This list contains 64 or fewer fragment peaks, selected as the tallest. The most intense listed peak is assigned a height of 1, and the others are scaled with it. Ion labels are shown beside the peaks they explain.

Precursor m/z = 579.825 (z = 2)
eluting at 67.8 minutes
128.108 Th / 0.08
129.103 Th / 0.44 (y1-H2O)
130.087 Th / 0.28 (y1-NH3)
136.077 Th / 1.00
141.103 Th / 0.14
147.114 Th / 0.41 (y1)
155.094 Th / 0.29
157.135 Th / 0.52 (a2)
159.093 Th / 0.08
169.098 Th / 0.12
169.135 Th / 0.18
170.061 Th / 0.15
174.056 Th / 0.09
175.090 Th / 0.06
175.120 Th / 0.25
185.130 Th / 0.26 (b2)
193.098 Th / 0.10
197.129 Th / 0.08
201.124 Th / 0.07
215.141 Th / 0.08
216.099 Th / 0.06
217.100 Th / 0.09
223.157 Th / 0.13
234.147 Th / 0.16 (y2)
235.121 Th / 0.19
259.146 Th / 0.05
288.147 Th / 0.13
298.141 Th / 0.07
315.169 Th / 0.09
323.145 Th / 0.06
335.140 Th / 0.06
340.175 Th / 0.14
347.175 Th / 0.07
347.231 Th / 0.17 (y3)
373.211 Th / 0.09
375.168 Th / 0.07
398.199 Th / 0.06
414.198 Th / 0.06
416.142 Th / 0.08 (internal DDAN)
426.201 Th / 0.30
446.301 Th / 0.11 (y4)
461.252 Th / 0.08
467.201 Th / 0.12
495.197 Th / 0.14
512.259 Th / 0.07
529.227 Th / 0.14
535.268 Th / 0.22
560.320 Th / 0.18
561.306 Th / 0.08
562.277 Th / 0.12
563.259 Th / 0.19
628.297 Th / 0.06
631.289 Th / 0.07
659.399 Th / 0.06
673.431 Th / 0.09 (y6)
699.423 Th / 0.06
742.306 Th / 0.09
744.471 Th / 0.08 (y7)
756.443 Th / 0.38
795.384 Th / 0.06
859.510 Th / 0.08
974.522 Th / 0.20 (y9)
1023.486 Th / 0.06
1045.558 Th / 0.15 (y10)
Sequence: LADDANLVLSK
Assignment confidence: very strong, 99%
PTMs: none | Chemical formula: C50H87N13O18 | Intensity explained: 30% | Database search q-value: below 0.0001 | Protein match: Dolichyl-diphosphooligosaccharide--protein glycosyltransferase 48 kDa subunit (778504, A0FDQ5) | Organism: Bombyx mori

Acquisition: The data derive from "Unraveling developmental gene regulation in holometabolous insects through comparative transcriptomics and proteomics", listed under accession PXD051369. The analysed material came from Bombyx mori. Sample details: material: whole animal; time: egg, freshly laid (white); stage: egg. The digest was prepared with trypsin. Instrument and fragmentation method: Orbitrap Exploris 480, HCD.